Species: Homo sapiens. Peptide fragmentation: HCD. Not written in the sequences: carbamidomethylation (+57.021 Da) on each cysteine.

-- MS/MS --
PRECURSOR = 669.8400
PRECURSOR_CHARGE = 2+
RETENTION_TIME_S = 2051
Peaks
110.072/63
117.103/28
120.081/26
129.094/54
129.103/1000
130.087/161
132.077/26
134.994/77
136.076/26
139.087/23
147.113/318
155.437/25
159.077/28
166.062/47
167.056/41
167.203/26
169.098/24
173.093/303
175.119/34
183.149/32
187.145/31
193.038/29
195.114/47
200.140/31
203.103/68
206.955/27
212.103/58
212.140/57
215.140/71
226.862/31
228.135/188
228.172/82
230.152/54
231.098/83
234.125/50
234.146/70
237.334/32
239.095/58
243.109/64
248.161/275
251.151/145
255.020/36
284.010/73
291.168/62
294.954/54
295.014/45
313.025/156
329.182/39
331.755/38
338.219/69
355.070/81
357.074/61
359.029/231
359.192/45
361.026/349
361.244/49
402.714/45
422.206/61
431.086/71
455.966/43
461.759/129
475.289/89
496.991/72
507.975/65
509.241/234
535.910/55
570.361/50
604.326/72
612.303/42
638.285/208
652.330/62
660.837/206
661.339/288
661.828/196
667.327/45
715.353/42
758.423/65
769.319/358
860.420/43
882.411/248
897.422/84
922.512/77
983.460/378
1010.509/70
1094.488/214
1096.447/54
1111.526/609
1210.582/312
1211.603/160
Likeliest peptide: KVQTIMESMGSK (confident)
Monoisotopic mass: 1337.6683 Da
Precursor error: -2.1 ppm
Bonds covered: 11 of 11
Species: Homo sapiens
Interpreted peaks:
- y1-H2O, 129.103
- y1-NH3, 130.087
- y1, 147.113
- b2, 228.172
- y2, 234.146
- y3, 291.168
- VQT internal, 329.182
- b3-H2O, 338.219
- y4, 422.206
- y5, 509.241
- b5, 570.361
- y6, 638.285
- precursor-H2O(2+), 660.837
- precursor-NH3(2+), 661.339
- y7, 769.319
- y8, 882.411
- y9, 983.460
- y10-NH3, 1094.488
- y10, 1111.526
- y11, 1210.582